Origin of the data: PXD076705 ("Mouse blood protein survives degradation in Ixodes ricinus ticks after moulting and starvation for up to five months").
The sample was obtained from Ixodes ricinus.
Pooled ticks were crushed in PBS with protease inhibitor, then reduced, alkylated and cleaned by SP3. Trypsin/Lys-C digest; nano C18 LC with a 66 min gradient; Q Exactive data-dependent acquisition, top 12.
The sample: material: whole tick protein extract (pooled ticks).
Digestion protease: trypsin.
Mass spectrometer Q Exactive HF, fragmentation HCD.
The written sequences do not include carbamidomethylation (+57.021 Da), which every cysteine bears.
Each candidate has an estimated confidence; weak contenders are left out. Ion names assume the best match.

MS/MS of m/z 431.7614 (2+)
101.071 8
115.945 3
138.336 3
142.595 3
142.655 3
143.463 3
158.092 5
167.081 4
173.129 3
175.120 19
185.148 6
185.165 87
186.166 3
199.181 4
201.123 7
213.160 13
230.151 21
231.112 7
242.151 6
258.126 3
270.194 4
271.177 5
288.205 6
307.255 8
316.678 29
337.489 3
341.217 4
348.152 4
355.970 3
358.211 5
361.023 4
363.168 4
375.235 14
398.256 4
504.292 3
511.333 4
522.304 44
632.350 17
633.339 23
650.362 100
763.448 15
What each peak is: y1 = 175.120, y2 = 288.205, y3 = 375.235, y4 = 522.304, y5 = 650.362, y6 = 763.448, b2 = 213.160, b3 = 341.217, y1-NH3 = 158.092, y2-H2O = 270.194, y2-NH3 = 271.177, y3-NH3 = 358.211, y4-H2O = 504.292, y5-H2O = 632.350, y5-NH3 = 633.339, y5-H2O++ = 316.678, a2 = 185.165, internal-SL-CO = 173.129, internal-SL = 201.123, internal-LQ = 242.151, internal-QFS = 363.168, imm. Q = 101.071
Call: VLQFSLR
ID confidence: 98%
Also possible: nothing close
Mods: none
Chemical formula: C40H67N11O10
Cleavages seen: 6 of 6
Observed mass: 861.508 Da